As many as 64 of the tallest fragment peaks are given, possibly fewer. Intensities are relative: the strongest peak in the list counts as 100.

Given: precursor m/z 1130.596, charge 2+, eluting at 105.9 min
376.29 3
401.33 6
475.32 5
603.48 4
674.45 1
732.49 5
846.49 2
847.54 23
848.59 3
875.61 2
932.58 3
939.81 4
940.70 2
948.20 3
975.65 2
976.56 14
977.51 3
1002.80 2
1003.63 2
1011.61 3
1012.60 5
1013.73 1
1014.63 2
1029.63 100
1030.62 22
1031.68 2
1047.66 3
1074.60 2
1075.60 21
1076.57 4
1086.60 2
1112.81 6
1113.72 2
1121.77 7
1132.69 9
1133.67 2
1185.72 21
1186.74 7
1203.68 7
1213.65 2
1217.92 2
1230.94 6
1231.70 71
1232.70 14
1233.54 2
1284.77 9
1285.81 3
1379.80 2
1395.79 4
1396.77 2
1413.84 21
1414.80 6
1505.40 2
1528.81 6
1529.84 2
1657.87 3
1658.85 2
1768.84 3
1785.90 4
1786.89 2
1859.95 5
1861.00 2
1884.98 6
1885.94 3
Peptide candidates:
1. [TMTpro]-AVQEDEVGVPGSNSADLLR, 0.99
Chemical formula: C89[13C]7H159N25[15N]2O35 | Theoretical neutral mass: 2259.1667 Da | Bonds covered: 13 of 18 | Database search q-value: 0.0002 | Source protein: NBAS subunit of NRZ tethering complex (NBAS, A2RRP1) | Location: 1390-1408 | Protein's organism: Homo sapiens | Residues whose order the peaks leave open: S12-N13, S14-D16, L17-R19
Assignments: {"y10": 1029.63, "b9": 1231.70, "b5": 847.54, "y10 13C": 1030.62, "y12": 1185.72, "b7": 1075.60, "y14": 1413.84, "b9 13C": 1232.70, "b6": 976.56, "y13": 1284.77, "b8": 1132.69, "a9": 1203.68, "prec-H2O^2+": 1121.77, "y12 13C": 1186.74, "y3": 401.33, "y15": 1528.81, "y14 13C": 1414.80, "y18": 1884.98, "b16": 1859.95, "b2": 475.32, "b4": 732.49, "y10-NH3": 1012.60, "y17": 1785.90, "b3": 603.48, "y14-H2O": 1395.79, "b7 13C": 1076.57, "b1": 376.29, "y16": 1657.87, "y9": 932.58, "y13 13C": 1285.81, "y10-H2O": 1011.61, "y17-NH3": 1768.84, "b6 13C": 977.51, "a7": 1047.66, "y18 13C": 1885.94, "b5 13C": 848.59, "y15 13C": 1529.84, "y16 13C": 1658.85, "y17 13C": 1786.89, "b16 13C": 1861.00, "y8": 875.61, "b8 13C": 1133.67, "b9-H2O": 1213.65, "y10-NH3 13C": 1013.73, "y6": 674.45}

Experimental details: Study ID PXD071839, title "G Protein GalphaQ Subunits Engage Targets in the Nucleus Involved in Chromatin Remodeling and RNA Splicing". Biological source: Homo sapiens. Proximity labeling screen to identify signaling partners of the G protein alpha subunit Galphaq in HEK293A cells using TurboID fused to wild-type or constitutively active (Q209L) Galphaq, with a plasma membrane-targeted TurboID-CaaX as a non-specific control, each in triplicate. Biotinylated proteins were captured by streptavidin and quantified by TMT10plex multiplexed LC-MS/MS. Cleaved with trypsin. For these measurements the instrument was Orbitrap Fusion and fragmentation was done by CID. MS2 resolution: low (0.5 m/z tolerance).